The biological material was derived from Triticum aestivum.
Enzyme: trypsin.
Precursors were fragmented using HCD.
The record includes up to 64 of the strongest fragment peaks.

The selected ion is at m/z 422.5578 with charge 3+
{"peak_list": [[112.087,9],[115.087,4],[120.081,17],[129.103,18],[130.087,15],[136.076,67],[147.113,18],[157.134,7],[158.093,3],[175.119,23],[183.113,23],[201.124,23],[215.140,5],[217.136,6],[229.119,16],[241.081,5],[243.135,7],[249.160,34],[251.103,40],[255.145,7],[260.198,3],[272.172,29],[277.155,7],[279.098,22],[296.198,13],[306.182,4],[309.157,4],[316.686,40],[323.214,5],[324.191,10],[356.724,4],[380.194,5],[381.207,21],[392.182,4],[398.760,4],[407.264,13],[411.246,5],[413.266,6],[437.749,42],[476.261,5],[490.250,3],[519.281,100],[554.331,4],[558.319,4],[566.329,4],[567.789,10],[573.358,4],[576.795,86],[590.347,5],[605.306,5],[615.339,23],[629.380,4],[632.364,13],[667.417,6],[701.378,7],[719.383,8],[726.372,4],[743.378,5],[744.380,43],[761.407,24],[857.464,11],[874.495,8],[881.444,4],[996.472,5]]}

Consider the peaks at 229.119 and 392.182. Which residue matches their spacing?
Peak-to-peak difference 163.063; matches tyrosine (Y), residue mass 163.063.

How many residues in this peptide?
It has 10 residues.

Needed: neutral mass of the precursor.
Evaluating 3 × (m/z − 1.00728) gives 1264.652 Da.

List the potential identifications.
LDYIEGFRPR
Match probability: 99%

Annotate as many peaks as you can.
y1 at 175.12, y2 at 272.17, y5 at 632.36, y5^2 at 316.69, y6 at 761.41, y6^2 at 381.21, y7 at 874.50, y7^2 at 437.75, y8^2 at 519.28, y9^2 at 576.80, b2 at 229.12, b3 at 392.18, y1-NH3 at 158.09, y2-NH3 at 255.15, y3-NH3 at 411.25, y4-NH3 at 558.32, y5-NH3 at 615.34, y6-NH3 at 744.38, y7-NH3 at 857.46, y9-H2O^2 at 567.79, a2 at 201.12, int. IE-CO at 215.14, int. IE at 243.14, int. YI-CO at 249.16, int. DY-CO at 251.10, int. YI at 277.16, int. DY at 279.10, imm. R-NH3 at 112.09, imm. F at 120.08, imm. Y at 136.08

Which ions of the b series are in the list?
b2 and b3.